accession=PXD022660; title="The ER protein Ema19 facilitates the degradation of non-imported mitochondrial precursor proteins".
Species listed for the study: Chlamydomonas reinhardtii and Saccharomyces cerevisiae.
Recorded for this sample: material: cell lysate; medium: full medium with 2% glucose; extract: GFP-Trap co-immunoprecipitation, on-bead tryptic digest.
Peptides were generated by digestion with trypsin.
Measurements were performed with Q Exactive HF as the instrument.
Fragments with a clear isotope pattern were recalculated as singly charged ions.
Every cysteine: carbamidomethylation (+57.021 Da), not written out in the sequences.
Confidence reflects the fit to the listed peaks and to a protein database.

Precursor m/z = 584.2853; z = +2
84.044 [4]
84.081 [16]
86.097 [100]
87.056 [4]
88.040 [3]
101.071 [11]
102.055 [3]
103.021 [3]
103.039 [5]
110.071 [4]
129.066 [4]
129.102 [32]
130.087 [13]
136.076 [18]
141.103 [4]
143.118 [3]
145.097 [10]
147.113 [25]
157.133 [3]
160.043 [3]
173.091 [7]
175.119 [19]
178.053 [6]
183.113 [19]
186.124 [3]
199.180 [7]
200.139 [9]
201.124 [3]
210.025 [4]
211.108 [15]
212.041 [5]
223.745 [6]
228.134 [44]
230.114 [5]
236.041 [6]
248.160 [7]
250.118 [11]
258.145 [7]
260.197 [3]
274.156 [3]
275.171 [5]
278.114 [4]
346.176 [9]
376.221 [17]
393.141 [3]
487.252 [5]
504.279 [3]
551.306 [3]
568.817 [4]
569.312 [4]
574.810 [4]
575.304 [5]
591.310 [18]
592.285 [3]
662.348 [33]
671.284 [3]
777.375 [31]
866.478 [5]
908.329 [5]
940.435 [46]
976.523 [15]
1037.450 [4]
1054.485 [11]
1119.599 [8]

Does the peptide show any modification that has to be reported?
No, none.

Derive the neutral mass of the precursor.
A neutral mass of 1166.556 Da follows from (m/z − 1.00728) × 2.

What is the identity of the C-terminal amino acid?
Lysine, symbol K.

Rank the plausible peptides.
INYDASQTQK
Confidence: 99%

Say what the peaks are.
- imm(Q-17), 84.04
- imm(K-17), 84.08
- imm(L/I), 86.10
- imm(N), 87.06
- imm(D), 88.04
- imm(Q), 101.07
- y1-18, 129.10
- y1-17, 130.09
- imm(Y), 136.08
- y1, 147.11
- a2, 200.14
- b2-17, 211.11
- b2, 228.13
- int(QT), 230.11
- int(NY-28), 250.12
- y2-17, 258.15
- y2, 275.17
- int(NY), 278.11
- y3, 376.22
- int(NYD), 393.14
- y4-17, 487.25
- y4, 504.28
- y5, 591.31
- y6, 662.35
- y7, 777.38
- y8, 940.44
- y9-17, 1037.45
- y9, 1054.49

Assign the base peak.
The ion imm(L/I) gives the peak at m/z 86.097; it corresponds to the immonium ion of leucine or isoleucine.

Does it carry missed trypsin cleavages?
No site was missed.

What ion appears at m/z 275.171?
Ion y2 is the peak at m/z 275.171: the last 2 residues (QK), charge 1+.